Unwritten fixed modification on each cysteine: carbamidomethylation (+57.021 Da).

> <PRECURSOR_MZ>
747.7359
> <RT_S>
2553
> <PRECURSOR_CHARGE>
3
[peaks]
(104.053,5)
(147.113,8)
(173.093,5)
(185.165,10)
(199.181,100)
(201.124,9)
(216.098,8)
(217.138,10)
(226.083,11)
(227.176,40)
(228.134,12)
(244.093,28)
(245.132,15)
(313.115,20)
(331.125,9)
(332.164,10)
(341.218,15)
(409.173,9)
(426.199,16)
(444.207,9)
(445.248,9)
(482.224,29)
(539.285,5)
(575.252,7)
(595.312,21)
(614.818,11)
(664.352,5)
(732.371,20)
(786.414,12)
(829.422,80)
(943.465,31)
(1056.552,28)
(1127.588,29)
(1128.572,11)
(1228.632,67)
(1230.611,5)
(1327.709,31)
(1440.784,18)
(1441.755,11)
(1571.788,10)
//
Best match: LLNESLMLVTALNPHIGYDK (prob. 0.99)
Modifications: none; Formula: C101H165N25O30S; Calculated mass: 2240.1875 Da; Precursor error: -0.7 ppm; Explained intensity: 90%; Backbone bonds with an ion: 14 of 19; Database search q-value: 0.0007; Source protein: fumarate hydratase (ANN_22190, A0ABQ8S7I9); Protein positions: 460-479; Taxon: Periplaneta americana; Residues whose order the peaks leave open: E4-L6, G17-D19
Marked peaks:
imm. M 104.053
y1 147.113
internal TA 173.093
a2 199.181
internal SL 201.124
internal NE-CO 216.098
internal LM-CO 217.138
internal NE-H2O 226.083
b2 227.176
internal LN 228.134
internal NE 244.093
internal LM 245.132
internal NES-H2O 313.115
internal NES 331.125
internal SLM 332.164
b3 341.218
internal LNES 444.207
internal SLML 445.248
y4 482.224
b5-H2O 539.285
y5 595.312
y11++ 614.818
y12++ 664.352
y6 732.371
y14++ 786.414
y7 829.422
y8 943.465
y9 1056.552
y10 1127.588
y11 1228.632
y12 1327.709
y13 1440.784

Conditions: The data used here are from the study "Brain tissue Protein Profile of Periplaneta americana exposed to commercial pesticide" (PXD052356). In terms of species, the sample is from Periplaneta americana. Experimental condition: material: brain tissue; treatment: commercial pesticide (Laxman Rekha). Enzyme: trypsin. Precursors were fragmented using HCD; instrument: Q Exactive.